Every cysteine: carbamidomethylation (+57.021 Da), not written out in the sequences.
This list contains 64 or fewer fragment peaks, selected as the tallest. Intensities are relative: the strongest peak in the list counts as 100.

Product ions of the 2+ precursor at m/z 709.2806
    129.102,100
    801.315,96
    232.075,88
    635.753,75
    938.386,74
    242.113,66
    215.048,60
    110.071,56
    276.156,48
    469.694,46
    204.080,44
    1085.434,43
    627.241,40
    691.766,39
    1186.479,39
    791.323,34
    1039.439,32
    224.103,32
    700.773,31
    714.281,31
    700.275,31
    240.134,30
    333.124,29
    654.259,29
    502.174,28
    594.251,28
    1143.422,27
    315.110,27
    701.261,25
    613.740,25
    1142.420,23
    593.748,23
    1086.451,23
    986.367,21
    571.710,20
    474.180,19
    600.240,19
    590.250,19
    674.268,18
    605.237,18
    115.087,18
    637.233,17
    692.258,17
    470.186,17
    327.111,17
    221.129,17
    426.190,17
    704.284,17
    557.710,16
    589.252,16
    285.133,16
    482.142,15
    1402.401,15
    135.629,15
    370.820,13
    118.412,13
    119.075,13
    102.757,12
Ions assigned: none
Candidates: none found
Neutral mass: 1416.547 Da

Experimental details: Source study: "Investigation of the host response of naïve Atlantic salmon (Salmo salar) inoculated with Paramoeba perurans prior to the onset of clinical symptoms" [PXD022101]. The sample originates from Salmo salar. The sample: material: blood serum. Proteins were digested with trypsin. The instrument was Q Exactive, and the fragmentation method was HCD.